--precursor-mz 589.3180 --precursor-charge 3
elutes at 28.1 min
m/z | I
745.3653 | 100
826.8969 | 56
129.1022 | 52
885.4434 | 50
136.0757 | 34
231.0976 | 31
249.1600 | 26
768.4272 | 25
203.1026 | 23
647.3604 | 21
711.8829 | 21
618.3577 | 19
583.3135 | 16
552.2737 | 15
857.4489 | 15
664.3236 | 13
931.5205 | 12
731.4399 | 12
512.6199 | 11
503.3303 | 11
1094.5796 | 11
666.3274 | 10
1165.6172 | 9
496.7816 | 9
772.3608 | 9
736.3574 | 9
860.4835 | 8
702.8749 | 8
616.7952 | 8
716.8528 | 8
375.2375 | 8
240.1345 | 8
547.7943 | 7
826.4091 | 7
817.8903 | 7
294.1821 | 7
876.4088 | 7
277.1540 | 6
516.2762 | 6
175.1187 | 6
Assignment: TEIEKAYAELDKVTR
Assignment confidence: confident, 99%
Molecular formula: C77H128N20O27
Calculated mass: 1764.9258 Da
Error: +3.6 ppm
Explained intensity: 41%
Species: Akkermansia muciniphila
Order taken from the database: T1-E2, V13-T14
Annotation:
136.0757 immonium Y
175.1187 y1
203.1026 a2
231.0976 b2
375.2375 y3
503.3303 y4
512.6199 y13^3
547.7943 y9^2
583.3135 y10^2
618.3577 y5
647.3604 y11^2
702.8749 y12-18^2
711.8829 y12^2
731.4399 y6
768.4272 y13^2
860.4835 y7
931.5205 y8
1094.5796 y9
1165.6172 y10

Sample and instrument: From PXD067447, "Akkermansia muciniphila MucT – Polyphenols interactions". Derived from Akkermansia muciniphila ATCC BAA-835. Conditions of this sample: strain: MucT (ATCC BAA-835); material: cells; medium: basal medium; treatment: vehicle control; time: 12 h. The protease used was trypsin. MS2 spectra: HCD, acquired on Orbitrap Exploris 480.